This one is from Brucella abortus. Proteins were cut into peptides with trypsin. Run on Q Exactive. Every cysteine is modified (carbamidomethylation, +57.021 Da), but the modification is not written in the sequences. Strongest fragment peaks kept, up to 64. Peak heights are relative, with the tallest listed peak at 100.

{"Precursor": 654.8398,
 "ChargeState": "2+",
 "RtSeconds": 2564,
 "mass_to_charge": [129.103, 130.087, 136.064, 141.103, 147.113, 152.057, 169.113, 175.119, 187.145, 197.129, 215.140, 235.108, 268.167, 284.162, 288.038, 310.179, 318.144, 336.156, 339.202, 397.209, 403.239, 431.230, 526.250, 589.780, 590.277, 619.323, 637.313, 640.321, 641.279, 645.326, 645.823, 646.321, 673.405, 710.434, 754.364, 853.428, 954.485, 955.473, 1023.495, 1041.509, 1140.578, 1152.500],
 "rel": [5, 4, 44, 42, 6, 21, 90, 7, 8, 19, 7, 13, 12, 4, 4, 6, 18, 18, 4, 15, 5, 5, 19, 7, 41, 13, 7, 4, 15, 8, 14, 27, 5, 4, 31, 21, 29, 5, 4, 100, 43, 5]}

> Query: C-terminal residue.
Lysine [K].

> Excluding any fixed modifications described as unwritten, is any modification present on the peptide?
Negative.

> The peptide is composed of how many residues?
12 residues in total.

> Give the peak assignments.
* 129.103 = y(1)-H2O
* 130.087 = y(1)-NH3
* 141.103 = a(2)
* 147.113 = y(1)
* 197.129 = int(PV)
* 268.167 = b(3)
* 284.162 = int(PVS)
* 310.179 = y(2)
* 397.209 = y(3)
* 526.250 = y(4)
* 619.323 = y(11)++
* 641.279 = y(5)
* 645.823 = p-H2O++
* 646.321 = p-NH3++
* 754.364 = y(6)
* 853.428 = y(7)
* 954.485 = y(8)
* 1023.495 = y(9)-H2O
* 1041.509 = y(9)
* 1140.578 = y(10)

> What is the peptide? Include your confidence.
APVSTVLDESYK
Estimated confidence: 0.99

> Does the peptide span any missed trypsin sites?
None.